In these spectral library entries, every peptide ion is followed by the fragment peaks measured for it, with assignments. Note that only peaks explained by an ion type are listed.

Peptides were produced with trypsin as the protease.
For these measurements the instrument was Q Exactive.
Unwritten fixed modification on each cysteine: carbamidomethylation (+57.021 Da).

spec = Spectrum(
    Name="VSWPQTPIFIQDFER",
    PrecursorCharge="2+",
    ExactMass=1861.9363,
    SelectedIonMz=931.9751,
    mz_array=np.array([159.092, 175.119, 198.123, 226.119, 230.114, 309.156, 327.166, 451.231, 566.259, 694.317, 745.885, 807.402, 954.470, 1067.554, 1164.604, 1265.655, 1376.685, 1394.706, 1490.767]),
    intensity_array=np.array([7202, 829, 712, 5386, 575, 997, 3674, 1689, 582, 944, 823, 1208, 2742, 779, 10000, 2949, 867, 652, 3293]),
    assignment=["imm W", "y1", "int. PQ-CO", "int. PQ", "int. QT", "int. PQT-H2O", "int. PQT", "y3", "y4", "y5", "y12^2", "y6", "y7", "y8", "y9", "y10", "y11-NH3", "b12-H2O", "y12"]
)
P(correct): 0.99

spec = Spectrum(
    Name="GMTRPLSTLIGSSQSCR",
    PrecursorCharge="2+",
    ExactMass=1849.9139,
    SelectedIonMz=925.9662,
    mz_array=np.array([175.119, 189.069, 446.218, 781.325, 894.416, 916.951, 917.460, 957.517, 1007.493, 1042.607, 1070.600, 1108.547, 1195.572, 1405.713]),
    intensity_array=np.array([3761, 1872, 5982, 2902, 2471, 2463, 4584, 2011, 2076, 2482, 2323, 1539, 3422, 10000]),
    assignment=["y1", "b2", "b4", "y7", "y8", "prec-H2O^2", "prec-H2O^2 13C", "b9", "y9", "a10", "b10", "y10", "y11", "y13"]
)
P(correct): 0.99

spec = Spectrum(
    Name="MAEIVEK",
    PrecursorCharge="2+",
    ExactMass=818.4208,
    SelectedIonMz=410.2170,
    mz_array=np.array([129.102, 130.086, 147.113, 175.090, 201.087, 201.124, 203.085, 213.160, 215.139, 229.119, 243.135, 258.145, 276.156, 314.171, 324.193, 332.128, 342.202, 375.224, 413.241, 488.309, 599.342, 617.349, 688.388]),
    intensity_array=np.array([4683, 3369, 5713, 10000, 5898, 634, 4399, 637, 1361, 1913, 2637, 6353, 7480, 6592, 1456, 1680, 1012, 6270, 1715, 3218, 1479, 4033, 9434]),
    assignment=["y1-H2O", "y1-NH3", "y1", "a2", "int. AE", "int. VE-CO", "b2", "int. IV", "int. EI-CO", "int. VE", "int. EI", "y2-H2O", "y2", "int. AEI", "int. EIV-H2O", "b3", "int. EIV", "y3", "int. AEIV", "y4", "y5-H2O", "y5", "y6"]
)
P(correct): 0.99

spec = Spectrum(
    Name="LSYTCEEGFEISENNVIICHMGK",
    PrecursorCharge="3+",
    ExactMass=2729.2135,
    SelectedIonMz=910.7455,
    mz_array=np.array([110.071, 120.081, 129.102, 133.043, 136.076, 173.129, 177.102, 183.113, 199.072, 201.123, 204.134, 205.097, 217.082, 223.108, 229.094, 237.124, 251.103, 262.086, 265.118, 269.107, 277.119, 290.081, 298.096, 312.155, 316.130, 328.162, 330.166, 331.125, 334.140, 335.175, 346.176, 391.128, 411.181, 419.123, 429.138, 445.170, 447.225, 463.182, 472.234, 524.266, 632.264, 745.348, 858.433, 957.504, 1069.436, 1071.543, 1185.587, 1314.633, 1384.640, 1401.662, 1514.742, 1643.789]),
    intensity_array=np.array([685, 2469, 908, 707, 10000, 1646, 811, 531, 755, 1813, 1282, 867, 788, 1154, 865, 792, 832, 1676, 887, 1060, 635, 1527, 1316, 997, 554, 502, 726, 462, 2197, 1708, 941, 838, 996, 1260, 945, 1281, 667, 750, 2676, 675, 4854, 4436, 4944, 1350, 482, 765, 1174, 712, 500, 2212, 813, 496]),
    assignment=["imm H", "imm F", "y1-H2O", "imm C(cam)", "imm Y", "a2", "int. GF-CO", "b2-H2O", "int. SE-H2O", "b2", "y2", "int. GF", "int. SE", "int. SY-CO", "int. NN", "int. YT-CO", "int. SY", "int. TC", "int. YT", "int. HM", "int. FE", "int. CE", "int. CH", "int. EIS-H2O", "int. EGF-H2O", "int. NNV", "int. EIS", "int. SEN", "int. EGF", "y3", "b3-H2O", "int. TCE", "int. ICH", "int. CEE", "int. CHM", "int. SENN", "b4-H2O", "int. EEGF", "y4", "int. IICH", "y5", "y6", "y7", "y8", "b9-H2O", "y9", "y10", "y11", "y12-NH3", "y12", "y13", "y14"]
)
P(correct): 0.99